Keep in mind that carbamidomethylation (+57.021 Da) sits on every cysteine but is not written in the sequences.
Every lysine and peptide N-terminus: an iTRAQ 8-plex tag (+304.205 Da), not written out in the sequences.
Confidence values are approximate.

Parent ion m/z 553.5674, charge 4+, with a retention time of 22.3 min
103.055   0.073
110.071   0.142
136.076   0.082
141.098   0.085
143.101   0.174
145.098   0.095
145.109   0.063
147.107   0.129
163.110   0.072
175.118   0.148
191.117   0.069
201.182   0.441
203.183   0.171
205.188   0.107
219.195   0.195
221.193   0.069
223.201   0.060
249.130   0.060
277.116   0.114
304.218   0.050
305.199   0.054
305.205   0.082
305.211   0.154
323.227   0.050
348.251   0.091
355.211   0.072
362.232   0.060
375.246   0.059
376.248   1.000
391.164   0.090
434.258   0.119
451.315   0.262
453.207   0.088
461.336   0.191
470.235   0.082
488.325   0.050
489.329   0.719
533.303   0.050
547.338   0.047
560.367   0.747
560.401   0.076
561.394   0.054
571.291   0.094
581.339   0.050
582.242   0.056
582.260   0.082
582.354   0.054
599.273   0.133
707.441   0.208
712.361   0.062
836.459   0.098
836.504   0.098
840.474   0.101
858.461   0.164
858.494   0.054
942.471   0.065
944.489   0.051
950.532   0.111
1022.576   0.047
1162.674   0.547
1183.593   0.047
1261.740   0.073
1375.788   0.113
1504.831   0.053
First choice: ALAFENVPTRDEIK (firm, 99%)
Formula: C85[13C]14H163N25[15N]2O29 | Monoisotopic mass: 2210.2520 Da | Precursor error: -5.2 ppm | Intensity explained: 52% | Cleavages seen: 8 of 13 | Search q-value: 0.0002 | Precursor neutral mass: 2210.240 Da | Residues whose order the peaks leave open: P8-I13
Assigned peaks: 376.248 b(1), 560.367 b(3), 489.329 b(2), 1162.674 y(7), 451.315 y(1), 707.441 b(4), 461.336 a(2), 305.211 cleaved tag, 277.116 int FE, 1375.788 y(9), 950.532 b(6), 348.251 a(1), 391.164 int FEN, 470.235 int PTRD, 1261.740 y(8), 355.211 int PTR, 712.361 int PTRDEI, 1504.831 y(10)

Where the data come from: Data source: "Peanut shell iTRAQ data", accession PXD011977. Origin (species): Arachis hypogaea. Recorded for this sample: run type: fraction series; material: shell; extract: high-pH reversed-phase peptide fraction; itraq channels: mixed treatment conditions. Protein cleavage by trypsin. For these measurements the instrument was TripleTOF 5600.